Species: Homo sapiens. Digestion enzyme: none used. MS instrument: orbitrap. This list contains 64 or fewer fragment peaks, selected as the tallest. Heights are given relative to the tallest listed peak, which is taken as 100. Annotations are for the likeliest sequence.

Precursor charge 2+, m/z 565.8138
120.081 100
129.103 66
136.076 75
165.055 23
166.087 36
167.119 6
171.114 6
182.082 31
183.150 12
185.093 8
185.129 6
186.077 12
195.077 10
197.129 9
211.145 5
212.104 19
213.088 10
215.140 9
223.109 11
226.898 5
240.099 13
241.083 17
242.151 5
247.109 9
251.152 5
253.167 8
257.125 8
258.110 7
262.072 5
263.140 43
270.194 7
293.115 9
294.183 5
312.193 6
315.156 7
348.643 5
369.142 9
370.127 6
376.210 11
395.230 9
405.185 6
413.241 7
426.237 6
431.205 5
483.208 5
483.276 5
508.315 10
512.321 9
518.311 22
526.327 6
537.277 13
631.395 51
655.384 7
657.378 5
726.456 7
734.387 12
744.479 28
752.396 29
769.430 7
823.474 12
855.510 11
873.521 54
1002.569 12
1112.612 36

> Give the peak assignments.
Imm-F 120.081 | y7 873.521 | y5 631.395 | y2 263.140 | y1 166.087 | b6-17 752.396 | y6 744.479 | y4 518.311 | b2-17 241.083 | b2-18 240.099 | y8 1002.569 | b6-18(2+) 376.210 | y7-18 855.510 | internal VP 197.129 | b3-18 369.142 | internal EILR 512.321 | b6 769.430 | internal LR 270.194 | b2 258.110 | b7-17(2+) 426.237 | b3-17 370.127 | b8(2+) 483.276 | b4-17 483.208

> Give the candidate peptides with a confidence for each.
QEEILRVPF (prob. 99%)

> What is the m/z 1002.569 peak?
The ion at m/z 1002.569 is y8, corresponding to the last 8 residues (EEILRVPF), charge 1+.

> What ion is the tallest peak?
The peak at m/z 120.081 is assigned to Imm-F, which represents the immonium ion of phenylalanine.

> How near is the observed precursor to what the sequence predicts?
m/z (calc) = 565.8139; error = -0.1 ppm.